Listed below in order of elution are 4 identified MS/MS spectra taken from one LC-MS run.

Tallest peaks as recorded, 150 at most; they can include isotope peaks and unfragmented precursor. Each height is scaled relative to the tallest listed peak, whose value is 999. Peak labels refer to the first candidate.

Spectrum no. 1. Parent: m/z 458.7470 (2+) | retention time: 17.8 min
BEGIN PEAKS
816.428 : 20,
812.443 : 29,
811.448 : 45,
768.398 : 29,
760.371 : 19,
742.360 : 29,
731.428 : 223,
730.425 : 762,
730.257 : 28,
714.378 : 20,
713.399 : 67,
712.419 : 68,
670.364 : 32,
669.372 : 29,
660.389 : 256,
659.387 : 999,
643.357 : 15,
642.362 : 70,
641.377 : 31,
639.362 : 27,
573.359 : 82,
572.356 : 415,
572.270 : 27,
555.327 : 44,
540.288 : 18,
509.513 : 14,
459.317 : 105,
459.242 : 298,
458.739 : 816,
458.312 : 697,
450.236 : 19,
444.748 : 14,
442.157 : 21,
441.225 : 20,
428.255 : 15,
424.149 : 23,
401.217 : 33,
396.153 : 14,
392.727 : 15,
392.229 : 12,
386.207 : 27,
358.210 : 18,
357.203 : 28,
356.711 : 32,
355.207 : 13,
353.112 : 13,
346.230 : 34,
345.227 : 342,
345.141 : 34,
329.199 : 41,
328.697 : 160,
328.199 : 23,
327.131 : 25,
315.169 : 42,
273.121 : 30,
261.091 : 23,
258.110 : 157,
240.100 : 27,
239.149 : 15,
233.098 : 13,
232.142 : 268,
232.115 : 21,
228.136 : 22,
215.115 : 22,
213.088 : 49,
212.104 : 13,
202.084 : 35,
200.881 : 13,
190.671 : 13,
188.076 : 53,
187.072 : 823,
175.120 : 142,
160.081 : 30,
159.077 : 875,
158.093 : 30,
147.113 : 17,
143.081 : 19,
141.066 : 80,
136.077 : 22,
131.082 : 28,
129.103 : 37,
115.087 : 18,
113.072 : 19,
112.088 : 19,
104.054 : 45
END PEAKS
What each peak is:
mz,ion
175.120,y1
232.142,y2
345.227,y3
572.356,y5
659.387,y6
730.425,y7
187.072,b2
258.110,b3
345.141,b4
572.270,b6
158.093,y1-NH3
215.115,y2-NH3
328.199,y3-NH3
555.327,y5-NH3
641.377,y6-H2O
642.362,y6-NH3
712.419,y7-H2O
713.399,y7-NH3
356.711,y7-H2O²⁺
357.203,y7-NH3²⁺
392.229,y8-H2O²⁺
240.100,b3-H2O
327.131,b4-H2O
442.157,b5-NH3
159.077,a2
450.236,parent-NH3²⁺
115.087,internal AA-CO
143.081,internal AA
202.084,internal SN
228.136,internal NL
273.121,internal ASN
315.169,internal SNL
386.207,internal ASNL
428.255,internal SNLI
112.088,imm. R-NH3
160.081,a2+i
188.076,b2+i
346.230,y3+i
573.359,y5+i
660.389,y6+i
731.428,y7+i
Possible identities:
* DAASNLIGR | 0.99
Modified residues: none
Chemical formula: C37H65N13O14
Matched intensity: 67%
Cleavages seen: 6 of 8
Order taken from the database: D1-A2, N5-L6

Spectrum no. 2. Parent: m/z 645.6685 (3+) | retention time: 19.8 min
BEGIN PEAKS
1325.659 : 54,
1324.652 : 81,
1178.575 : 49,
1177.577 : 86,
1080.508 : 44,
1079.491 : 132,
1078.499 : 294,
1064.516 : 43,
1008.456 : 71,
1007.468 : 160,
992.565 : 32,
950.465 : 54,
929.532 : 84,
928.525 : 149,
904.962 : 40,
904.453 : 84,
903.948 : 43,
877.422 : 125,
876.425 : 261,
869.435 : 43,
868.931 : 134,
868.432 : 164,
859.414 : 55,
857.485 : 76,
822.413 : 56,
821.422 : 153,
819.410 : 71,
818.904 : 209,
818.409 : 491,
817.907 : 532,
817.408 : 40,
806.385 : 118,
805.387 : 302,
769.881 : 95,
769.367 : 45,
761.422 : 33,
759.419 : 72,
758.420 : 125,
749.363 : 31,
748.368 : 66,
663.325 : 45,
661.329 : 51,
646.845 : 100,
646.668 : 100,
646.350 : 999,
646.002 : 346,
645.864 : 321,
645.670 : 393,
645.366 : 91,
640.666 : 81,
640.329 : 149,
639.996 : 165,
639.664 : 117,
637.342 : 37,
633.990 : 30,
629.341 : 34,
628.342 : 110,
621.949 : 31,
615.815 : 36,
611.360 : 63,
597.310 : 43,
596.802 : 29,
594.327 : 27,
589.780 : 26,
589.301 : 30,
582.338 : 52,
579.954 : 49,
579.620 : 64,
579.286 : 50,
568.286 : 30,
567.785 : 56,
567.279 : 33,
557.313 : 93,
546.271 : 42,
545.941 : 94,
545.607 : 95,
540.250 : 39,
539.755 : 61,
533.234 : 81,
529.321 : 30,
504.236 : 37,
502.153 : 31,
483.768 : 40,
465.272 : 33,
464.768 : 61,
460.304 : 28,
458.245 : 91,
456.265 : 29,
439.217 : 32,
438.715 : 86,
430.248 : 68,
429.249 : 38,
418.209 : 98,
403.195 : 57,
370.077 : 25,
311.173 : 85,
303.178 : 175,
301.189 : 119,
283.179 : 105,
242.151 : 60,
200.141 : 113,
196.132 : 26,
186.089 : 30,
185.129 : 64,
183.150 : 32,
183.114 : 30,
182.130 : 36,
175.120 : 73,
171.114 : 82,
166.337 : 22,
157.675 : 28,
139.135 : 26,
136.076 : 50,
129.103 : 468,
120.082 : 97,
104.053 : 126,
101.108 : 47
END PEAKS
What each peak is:
mz,ion
175.120,y1
303.178,y3
418.209,y4
533.234,y5
661.329,y6
748.368,y7
805.387,y8
403.195,y8²⁺
876.425,y9
438.715,y9²⁺
1007.468,y10
504.236,y10²⁺
1078.499,y11
539.755,y11²⁺
1177.577,y12
1324.652,y13
769.367,y16²⁺
817.907,y17²⁺
545.607,y17³⁺
868.432,y18²⁺
579.286,y18³⁺
903.948,y19²⁺
200.141,b2
301.189,b3
611.360,b7
758.420,b8
857.485,b9
429.249,b9²⁺
928.525,b10
464.768,b10²⁺
594.327,b13²⁺
859.414,y18-H2O²⁺
182.130,b2-H2O
183.114,b2-NH3
283.179,b3-H2O
101.108,a1
639.664,parent-H2O³⁺
639.996,parent-NH3³⁺
645.670,parent³⁺
171.114,internal VA
311.173,internal PGGV
458.245,internal PGGVF
557.313,internal PGGVFV
104.053,imm. M
120.082,imm. F
439.217,y9²⁺+i
465.272,b10²⁺+i
545.941,y17³⁺+i
546.271,y17³⁺+2i
579.620,y18³⁺+i
579.954,y18³⁺+2i
640.329,parent-NH3³⁺+i
640.666,parent-NH3³⁺+2i
646.002,parent³⁺+i
759.419,b8+i
806.385,y8+i
818.409,y17²⁺+i
818.904,y17²⁺+2i
819.410,y17²⁺+3i
868.931,y18²⁺+i
869.435,y18²⁺+2i
877.422,y9+i
904.453,y19²⁺+i
904.962,y19²⁺+2i
929.532,b10+i
1178.575,y12+i
1325.659,y13+i
Possible identities:
* KATPGGVFVAMAGSKDDGAR | 0.99
Modified residues: none
Chemical formula: C82H135N25O27S
Matched intensity: 65%
Cleavages seen: 16 of 19
Order taken from the database: G5-V7, G18-A19

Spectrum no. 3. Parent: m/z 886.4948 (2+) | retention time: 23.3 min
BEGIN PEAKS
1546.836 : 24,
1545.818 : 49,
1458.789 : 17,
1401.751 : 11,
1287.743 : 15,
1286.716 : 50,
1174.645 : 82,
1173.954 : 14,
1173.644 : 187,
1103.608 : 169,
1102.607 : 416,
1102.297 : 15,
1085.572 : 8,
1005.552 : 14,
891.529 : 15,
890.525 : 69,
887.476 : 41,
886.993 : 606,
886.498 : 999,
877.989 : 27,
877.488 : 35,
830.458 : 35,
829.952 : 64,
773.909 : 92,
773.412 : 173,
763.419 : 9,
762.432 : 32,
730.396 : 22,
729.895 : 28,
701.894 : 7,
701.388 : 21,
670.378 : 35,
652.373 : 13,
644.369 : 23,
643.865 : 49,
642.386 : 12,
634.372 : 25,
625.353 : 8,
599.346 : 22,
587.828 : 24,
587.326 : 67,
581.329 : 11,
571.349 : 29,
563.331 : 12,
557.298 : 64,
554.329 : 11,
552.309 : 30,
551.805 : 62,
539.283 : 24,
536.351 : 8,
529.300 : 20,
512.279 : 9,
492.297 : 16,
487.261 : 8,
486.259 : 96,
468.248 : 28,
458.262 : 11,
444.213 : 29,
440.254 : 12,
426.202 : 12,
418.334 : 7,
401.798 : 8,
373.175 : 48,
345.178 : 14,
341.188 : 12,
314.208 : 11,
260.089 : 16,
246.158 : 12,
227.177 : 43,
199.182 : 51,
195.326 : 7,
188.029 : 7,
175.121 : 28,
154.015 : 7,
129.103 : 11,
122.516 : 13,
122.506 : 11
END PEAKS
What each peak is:
mz,ion
175.121,y1
246.158,y2
492.297,y4
563.331,y5
634.372,y6
762.432,y7
890.525,y8
1005.552,y9
1102.607,y10
551.805,y10²⁺
1173.644,y11
587.326,y11²⁺
1286.716,y12
643.865,y12²⁺
1401.751,y13
701.388,y13²⁺
1458.789,y14
729.895,y14²⁺
1545.818,y15
773.412,y15²⁺
829.952,y16²⁺
227.177,b2
314.208,b3
486.259,b5
599.346,b6
670.378,b7
1085.572,y10-NH3
468.248,b5-H2O
581.329,b6-H2O
652.373,b7-H2O
199.182,a2
458.262,a5
571.349,a6
642.386,a7
877.488,parent-H2O²⁺
886.498,parent²⁺
260.089,internal SGD
373.175,internal LSGD
487.261,b5+i
552.309,y10²⁺+i
587.828,y11²⁺+i
644.369,y12²⁺+i
701.894,y13²⁺+i
730.396,y14²⁺+i
773.909,y15²⁺+i
830.458,y16²⁺+i
877.989,parent-H2O²⁺+i
886.993,parent²⁺+i
891.529,y8+i
1103.608,y10+i
1174.645,y11+i
Possible identities:
* LLSGDIAPDKQAAFVAR | 0.99
Modified residues: none
Chemical formula: C79H130N22O24
Matched intensity: 91%
Cleavages seen: 15 of 16
Order taken from the database: F14-V15

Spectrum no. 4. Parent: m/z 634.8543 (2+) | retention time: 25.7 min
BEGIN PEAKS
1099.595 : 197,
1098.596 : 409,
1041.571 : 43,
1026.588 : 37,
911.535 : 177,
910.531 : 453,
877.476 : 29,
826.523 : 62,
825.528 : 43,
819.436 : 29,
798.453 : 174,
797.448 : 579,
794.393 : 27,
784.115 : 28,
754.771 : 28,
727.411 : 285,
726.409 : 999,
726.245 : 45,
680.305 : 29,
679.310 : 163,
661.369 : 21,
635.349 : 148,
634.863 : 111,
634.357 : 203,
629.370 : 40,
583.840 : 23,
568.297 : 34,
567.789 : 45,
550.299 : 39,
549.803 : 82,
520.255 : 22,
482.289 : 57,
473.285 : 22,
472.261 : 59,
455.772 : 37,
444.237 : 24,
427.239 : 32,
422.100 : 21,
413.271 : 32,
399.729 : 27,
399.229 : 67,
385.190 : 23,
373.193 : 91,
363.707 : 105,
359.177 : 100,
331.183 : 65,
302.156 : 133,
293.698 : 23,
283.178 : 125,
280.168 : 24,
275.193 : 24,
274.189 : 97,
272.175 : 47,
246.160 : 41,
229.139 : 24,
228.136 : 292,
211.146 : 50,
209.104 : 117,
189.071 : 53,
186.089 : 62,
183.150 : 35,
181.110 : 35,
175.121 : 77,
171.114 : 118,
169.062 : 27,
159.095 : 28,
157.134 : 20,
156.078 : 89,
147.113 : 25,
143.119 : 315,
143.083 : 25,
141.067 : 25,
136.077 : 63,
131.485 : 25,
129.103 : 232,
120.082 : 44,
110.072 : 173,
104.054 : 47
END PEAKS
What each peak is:
mz,ion
175.121,y1
246.160,y2
482.289,y4
726.409,y6
363.707,y6²⁺
797.448,y7
399.229,y7²⁺
910.531,y8
455.772,y8²⁺
1041.571,y9
1098.596,y10
549.803,y10²⁺
171.114,b2
228.136,b3
359.177,b4
472.261,b5
143.119,a2
331.183,a4
189.071,internal GM
302.156,internal GML
373.193,internal GMLA
104.054,imm. M
110.072,imm. H
120.082,imm. F
229.139,b3+i
399.729,y7²⁺+i
550.299,y10²⁺+i
727.411,y6+i
798.453,y7+i
911.535,y8+i
1099.595,y10+i
Possible identities:
* AVGMLAPFHVAR | 0.99
Modified residues: none
Chemical formula: C58H93N17O13S
Matched intensity: 68%
Cleavages seen: 8 of 11
Order taken from the database: A1-V2, P7-F8, H9-V10

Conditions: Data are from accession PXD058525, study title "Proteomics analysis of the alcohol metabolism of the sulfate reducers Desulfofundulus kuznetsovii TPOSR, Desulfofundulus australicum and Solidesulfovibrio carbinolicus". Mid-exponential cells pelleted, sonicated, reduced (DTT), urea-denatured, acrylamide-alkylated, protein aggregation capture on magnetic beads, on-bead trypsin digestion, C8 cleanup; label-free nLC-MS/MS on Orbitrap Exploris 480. Proteins were subjected to digestion with trypsin. MS instrument: Orbitrap Exploris 480 | fragmentation: HCD.